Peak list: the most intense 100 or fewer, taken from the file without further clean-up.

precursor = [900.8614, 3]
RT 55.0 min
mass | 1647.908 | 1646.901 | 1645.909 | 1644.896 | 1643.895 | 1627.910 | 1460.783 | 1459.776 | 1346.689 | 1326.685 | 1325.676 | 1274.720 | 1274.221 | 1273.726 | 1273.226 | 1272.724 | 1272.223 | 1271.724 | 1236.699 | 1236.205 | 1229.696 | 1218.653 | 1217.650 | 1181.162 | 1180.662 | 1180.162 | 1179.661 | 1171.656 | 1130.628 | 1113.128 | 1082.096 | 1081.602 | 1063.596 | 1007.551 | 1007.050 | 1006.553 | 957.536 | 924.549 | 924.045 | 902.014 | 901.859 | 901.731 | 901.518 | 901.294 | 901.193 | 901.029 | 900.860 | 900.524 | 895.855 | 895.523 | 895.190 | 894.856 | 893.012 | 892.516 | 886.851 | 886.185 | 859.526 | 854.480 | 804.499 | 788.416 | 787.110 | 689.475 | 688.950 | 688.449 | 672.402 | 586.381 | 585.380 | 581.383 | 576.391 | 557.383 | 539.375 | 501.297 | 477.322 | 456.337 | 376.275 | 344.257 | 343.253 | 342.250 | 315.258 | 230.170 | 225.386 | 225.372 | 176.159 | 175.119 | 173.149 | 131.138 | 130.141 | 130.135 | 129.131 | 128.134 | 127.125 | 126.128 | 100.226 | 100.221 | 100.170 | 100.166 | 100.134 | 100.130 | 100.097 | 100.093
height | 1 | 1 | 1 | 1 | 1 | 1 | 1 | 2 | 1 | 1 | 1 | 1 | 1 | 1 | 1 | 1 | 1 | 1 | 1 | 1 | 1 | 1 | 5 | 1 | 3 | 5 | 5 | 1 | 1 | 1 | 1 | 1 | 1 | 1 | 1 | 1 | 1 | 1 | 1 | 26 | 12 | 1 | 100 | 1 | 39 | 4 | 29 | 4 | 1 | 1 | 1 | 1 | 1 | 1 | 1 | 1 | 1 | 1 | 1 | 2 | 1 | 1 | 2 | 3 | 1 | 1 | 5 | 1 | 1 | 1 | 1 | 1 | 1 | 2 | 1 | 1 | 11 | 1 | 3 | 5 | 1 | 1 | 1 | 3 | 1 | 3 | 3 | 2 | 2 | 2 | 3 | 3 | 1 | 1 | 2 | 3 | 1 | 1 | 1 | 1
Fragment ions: y1 376.275; y2 477.322; y3 576.391; y4 689.475; y5 804.499; y6^2 581.383; y8^2 688.449; y11^2 859.526; y12^2 924.045; y15^2 1081.602; y17^2 1179.661; b1 343.253; b3 539.375; b6 854.480; b10 1325.676; b14^2 1006.553; a1 315.258; prec-H2O^3 894.856; prec-NH3^3 895.190; prec^3 900.860; intact tag 230.170; tag reporter 126.128; tag reporter 127.125; tag reporter 128.134; tag reporter 129.131; tag reporter 130.135; tag reporter 130.141; tag reporter 131.138; b1 isotope 344.257; y8^2 isotope 688.950; prec-NH3^3 isotope 895.523; prec-NH3^3 2nd isotope 895.855; prec^3 isotope 901.193; y12^2 isotope 924.549; b14^2 isotope 1007.050; b14^2 2nd isotope 1007.551; y15^2 isotope 1082.096; y17^2 isotope 1180.162; y17^2 2nd isotope 1180.662; y17^2 3rd isotope 1181.162; b10 isotope 1326.685
Hits: {"[TMT6plex]-LPVAEDELNDTIK[TMT6plex]DIVTK[TMT6plex]": 0.99}
PTMs: a TMT 6/10/11-plex tag on the N-terminus, a TMT 6/10/11-plex tag on K13 and a TMT 6/10/11-plex tag on K18; Chemical formula: C112[13C]12H209N24[15N]3O38; Monoisotopic mass: 2699.5565 Da; Stretches of unproven order: P2-V3, A4-D6, L8-D10, T11-I12
Another precursor seems to contribute: [TMT6plex]-LLEPYGVEVLGLDR (2+), giving y1 175.119; b2 456.337; b3 585.380; y6 672.402; y9 957.536; b8 1130.628; y11 1217.650; b9 1229.696; y12 1346.689; y13 1459.776; b13 1627.910

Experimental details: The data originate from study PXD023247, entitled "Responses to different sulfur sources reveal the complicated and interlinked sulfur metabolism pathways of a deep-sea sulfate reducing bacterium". Sample source (organism): Oceanidesulfovibrio marinus. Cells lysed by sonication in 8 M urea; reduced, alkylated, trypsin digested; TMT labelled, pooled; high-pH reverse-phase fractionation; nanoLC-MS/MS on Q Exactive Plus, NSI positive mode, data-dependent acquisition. Conditions of this sample: run type: fraction series; strain: CS1; material: cells. Peptides were produced with trypsin as the protease. Fragmentation was carried out by HCD, with Q Exactive Plus as the instrument.